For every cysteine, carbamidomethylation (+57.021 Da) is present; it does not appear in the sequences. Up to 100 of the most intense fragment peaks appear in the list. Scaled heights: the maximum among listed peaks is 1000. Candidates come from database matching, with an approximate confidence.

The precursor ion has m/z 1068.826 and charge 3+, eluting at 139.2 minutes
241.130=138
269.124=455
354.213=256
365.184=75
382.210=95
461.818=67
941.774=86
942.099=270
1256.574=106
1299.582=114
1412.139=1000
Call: GNPIPESMTDDETGEALMQRPDDTSSALVK
Match probability: 60%
Could also be: n/a
Ion assignments:
1412.139 → y26²⁺
269.124 → b3 +GNP
382.210 → b4 +I
365.184 → b4-NH3
241.130 → a3
354.213 → a4

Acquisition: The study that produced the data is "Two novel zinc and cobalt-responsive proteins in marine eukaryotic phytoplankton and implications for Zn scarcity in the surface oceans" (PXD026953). Sample details: organism: Thalassiosira pseudonana; strain: CCMP1335; material: whole cells; treatment: zinc added (no cobalt); time: log phase; medium: EDTA-buffered trace metal seawater medium. Proteolytic enzyme: trypsin. Instrument of acquisition: Q Exactive.